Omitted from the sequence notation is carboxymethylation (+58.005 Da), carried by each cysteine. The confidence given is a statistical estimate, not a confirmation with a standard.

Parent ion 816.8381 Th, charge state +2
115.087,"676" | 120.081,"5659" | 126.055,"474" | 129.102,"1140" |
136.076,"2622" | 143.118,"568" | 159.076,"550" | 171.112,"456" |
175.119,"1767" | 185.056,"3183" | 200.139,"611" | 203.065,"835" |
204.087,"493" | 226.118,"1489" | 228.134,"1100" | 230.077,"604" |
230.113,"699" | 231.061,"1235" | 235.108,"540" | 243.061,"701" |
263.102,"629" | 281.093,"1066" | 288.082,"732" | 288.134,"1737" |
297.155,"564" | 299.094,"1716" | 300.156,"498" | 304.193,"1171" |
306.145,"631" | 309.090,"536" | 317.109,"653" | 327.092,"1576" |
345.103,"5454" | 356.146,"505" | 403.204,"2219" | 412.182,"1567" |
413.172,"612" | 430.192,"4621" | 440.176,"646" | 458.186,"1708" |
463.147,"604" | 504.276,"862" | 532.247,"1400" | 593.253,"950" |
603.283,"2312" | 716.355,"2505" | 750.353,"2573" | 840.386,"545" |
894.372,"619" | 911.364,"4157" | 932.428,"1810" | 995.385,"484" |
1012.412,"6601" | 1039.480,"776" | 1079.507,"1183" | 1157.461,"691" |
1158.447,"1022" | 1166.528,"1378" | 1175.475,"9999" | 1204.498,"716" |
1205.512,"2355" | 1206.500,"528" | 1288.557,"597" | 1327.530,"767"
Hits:
1. GTFCSFDTPDESIR	0.90
Mods: only the fixed ones
Formula: C69H101N17O27S
Monoisotopic mass: 1631.6774 Da
Error: -9.6 ppm
Matched intensity: 19%
Bonds covered: 8 of 13
Protein: 4-aminobutyrate aminotransferase, mitochondrial (ABAT, A0A5F4WKJ6)
Taxon: Callithrix jacchus
Precursor neutral mass: 1631.662 Da
Annotated peaks: 175.119 y1 +R; 504.276 y4 +ESI; 716.355 y6 +PD; 932.428 y8 +DT; 1079.507 y9 +F; 1166.528 y10 +S; 1327.530 y11 +C; 159.076 b2 +GT; 306.145 b3 +F; 288.134 b3-18; 120.081 immonium F
Another precursor seems to contribute: NDGGIYTCFAENNR (2+, m/z 816.34): 230.077 b2; 403.204 y3; 532.247 y4; 603.283 y5; 750.353 y6; 911.364 y7; 1012.412 y8; 1175.475 y9; 1288.557 y10

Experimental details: Organisms in this study: Callithrix jacchus and Mus musculus. Sample conditions: health: normal; time: adult; extract: postsynaptic density fraction. Proteolysis: trypsin. Which instrument and fragmentation? Q Exactive HF-X and HCD.